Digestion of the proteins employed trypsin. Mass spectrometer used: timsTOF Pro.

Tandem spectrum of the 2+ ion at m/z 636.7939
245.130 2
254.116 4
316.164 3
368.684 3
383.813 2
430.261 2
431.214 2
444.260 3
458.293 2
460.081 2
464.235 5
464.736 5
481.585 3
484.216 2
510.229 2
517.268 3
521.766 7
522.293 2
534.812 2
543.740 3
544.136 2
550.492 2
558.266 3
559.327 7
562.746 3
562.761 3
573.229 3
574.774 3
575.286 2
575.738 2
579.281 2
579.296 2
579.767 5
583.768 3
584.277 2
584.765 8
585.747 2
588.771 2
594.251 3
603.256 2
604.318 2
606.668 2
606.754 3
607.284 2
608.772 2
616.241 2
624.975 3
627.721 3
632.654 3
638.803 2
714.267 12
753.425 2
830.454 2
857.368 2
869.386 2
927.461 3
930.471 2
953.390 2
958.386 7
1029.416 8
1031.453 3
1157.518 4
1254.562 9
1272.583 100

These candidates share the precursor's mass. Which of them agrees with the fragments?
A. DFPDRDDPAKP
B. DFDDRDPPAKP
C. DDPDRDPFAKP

C - DDPDRDPFAKP. Series b and y, matched ions: 4 for A, 4 for B and 8 for C.

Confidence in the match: 0.99
Assigned peaks: {"internal PFA": 316.16, "y4-H2O": 444.26, "y8-H2O^2": 464.24, "internal DPDR": 484.22, "y9^2": 521.77, "y5": 559.33, "y10^2": 579.28, "b6": 714.27, "y7": 830.45, "y8-H2O": 927.46, "b8": 958.39, "b9": 1029.42, "b10": 1157.52, "parent": 1272.58}